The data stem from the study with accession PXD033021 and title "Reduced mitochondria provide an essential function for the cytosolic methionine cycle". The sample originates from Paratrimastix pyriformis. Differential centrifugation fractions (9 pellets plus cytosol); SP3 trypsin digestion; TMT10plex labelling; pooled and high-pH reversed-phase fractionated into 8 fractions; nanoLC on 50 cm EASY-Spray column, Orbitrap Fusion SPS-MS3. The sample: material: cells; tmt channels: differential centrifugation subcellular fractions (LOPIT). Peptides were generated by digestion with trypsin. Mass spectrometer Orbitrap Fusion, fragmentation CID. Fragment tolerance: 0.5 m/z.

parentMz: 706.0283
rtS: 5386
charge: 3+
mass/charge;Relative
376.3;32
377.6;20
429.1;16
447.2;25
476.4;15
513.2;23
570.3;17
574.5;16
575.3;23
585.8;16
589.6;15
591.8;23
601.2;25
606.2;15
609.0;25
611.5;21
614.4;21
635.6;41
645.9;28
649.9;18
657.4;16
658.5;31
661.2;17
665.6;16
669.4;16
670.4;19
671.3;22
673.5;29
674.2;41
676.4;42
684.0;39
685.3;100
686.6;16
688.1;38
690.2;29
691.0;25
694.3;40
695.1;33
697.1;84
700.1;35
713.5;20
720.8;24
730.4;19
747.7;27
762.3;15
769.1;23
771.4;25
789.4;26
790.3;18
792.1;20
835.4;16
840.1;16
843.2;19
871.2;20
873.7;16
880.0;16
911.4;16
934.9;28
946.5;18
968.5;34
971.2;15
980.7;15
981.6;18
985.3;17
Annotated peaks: 376.3: y1+ +K(+229.16) | 513.2: y2+ +H | 614.4: y3+ +T | 843.2: y13++ | 911.4: b7+ | 968.5: b8+ +G | 871.2: b14++ | 700.1: prec-H2O+++
Peptide call: (+229.16)-AMFGFGAGYEQNTHK(+229.16)
Reliability: 55%
Other possibilities: something unlisted, 45%
Measured neutral mass: 2115.063 Da